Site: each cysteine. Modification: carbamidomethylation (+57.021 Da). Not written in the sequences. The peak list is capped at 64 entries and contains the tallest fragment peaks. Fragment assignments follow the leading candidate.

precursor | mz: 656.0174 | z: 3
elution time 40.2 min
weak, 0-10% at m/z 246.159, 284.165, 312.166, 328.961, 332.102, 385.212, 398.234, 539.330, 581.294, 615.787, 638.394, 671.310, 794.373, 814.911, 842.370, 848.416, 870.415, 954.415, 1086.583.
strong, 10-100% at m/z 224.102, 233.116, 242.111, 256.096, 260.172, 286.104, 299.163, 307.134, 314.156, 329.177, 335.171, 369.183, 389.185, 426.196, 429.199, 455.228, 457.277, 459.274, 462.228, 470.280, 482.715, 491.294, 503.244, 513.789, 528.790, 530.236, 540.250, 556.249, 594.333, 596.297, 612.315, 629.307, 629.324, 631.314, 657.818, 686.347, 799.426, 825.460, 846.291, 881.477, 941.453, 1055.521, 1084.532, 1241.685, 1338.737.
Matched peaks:
  457.28 y5
  629.32 y7
  686.35 y8
  799.43 y9
  825.46 y19 2+
  530.24 b6
  629.31 b7
  870.42 b10
  941.45 b11
  224.10 int PGS-H2O
  242.11 int PGS
  332.10 int CGGG
Leading candidate: VCGGGVVPGSALLIGGDPGVGK
Match probability: 0.90
Mods: only the fixed ones | Elemental formula: C85H144N24O27S | Calculated mass: 1965.0353 Da | Share of listed intensity explained: 36% | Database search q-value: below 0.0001 | From protein: DNA repair protein RadA (radA, A0A0H3C7A4) | Location: 81-102 | Species: Caulobacter vibrioides | Observed mass: 1965.030 Da | Stretches of unproven order: V1-G3, G4-V6, P8-S10, G16-D17, P18-K22

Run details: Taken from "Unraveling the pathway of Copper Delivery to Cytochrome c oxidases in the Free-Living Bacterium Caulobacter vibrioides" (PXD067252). The origin of the sample is Caulobacter vibrioides NA1000. Proteins were proteolysed with trypsin. MS instrument: timsTOF Pro.